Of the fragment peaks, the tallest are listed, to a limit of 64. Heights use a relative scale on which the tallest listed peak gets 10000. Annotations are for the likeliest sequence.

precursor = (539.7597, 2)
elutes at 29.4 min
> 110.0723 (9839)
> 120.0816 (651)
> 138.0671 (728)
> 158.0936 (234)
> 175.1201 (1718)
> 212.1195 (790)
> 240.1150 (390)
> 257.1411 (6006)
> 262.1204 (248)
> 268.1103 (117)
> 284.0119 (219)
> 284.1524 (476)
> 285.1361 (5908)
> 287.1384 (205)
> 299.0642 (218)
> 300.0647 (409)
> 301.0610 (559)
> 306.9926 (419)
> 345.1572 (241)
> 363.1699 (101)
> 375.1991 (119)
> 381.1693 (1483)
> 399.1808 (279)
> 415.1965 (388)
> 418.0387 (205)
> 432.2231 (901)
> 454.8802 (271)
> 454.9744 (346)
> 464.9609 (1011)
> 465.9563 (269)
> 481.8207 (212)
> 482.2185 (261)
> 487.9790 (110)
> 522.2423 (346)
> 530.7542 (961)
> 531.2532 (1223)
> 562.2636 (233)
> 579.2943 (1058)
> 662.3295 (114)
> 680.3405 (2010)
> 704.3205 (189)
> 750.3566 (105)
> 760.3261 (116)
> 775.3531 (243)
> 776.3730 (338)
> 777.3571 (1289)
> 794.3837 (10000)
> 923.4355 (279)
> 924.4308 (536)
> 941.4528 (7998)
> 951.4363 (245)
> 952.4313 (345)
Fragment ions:
m/z 175.1201: y(1)
m/z 375.1991: y(3)
m/z 432.2231: y(4)
m/z 579.2943: y(5)
m/z 680.3405: y(6)
m/z 794.3837: y(7)
m/z 941.4528: y(8)
m/z 285.1361: b(2)
m/z 399.1808: b(3)
m/z 704.3205: b(6)
m/z 775.3531: b(7)
m/z 158.0936: y(1)-NH3
m/z 287.1384: y(2)-NH3
m/z 415.1965: y(4)-NH3
m/z 562.2636: y(5)-NH3
m/z 662.3295: y(6)-H2O
m/z 776.3730: y(7)-H2O
m/z 777.3571: y(7)-NH3
m/z 923.4355: y(8)-H2O
m/z 924.4308: y(8)-NH3
m/z 381.1693: b(3)-H2O
m/z 482.2185: b(4)-H2O
m/z 257.1411: a(2)
m/z 530.7542: prec-H2O++
m/z 262.1204: internal FN
m/z 345.1572: internal FNT-H2O
m/z 363.1699: internal FNT
m/z 110.0723: imm H
m/z 120.0816: imm F
m/z 531.2532: prec-H2O++ isotope
Candidate sequences:
1. HFNTFGAER [high]
PTMs: none
Calculated mass: 1077.4992 Da
Protein's organism: Homo sapiens
Neutral mass: 1077.505 Da

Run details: The sample analysed here came from Homo sapiens. The fragmentation method was HCD.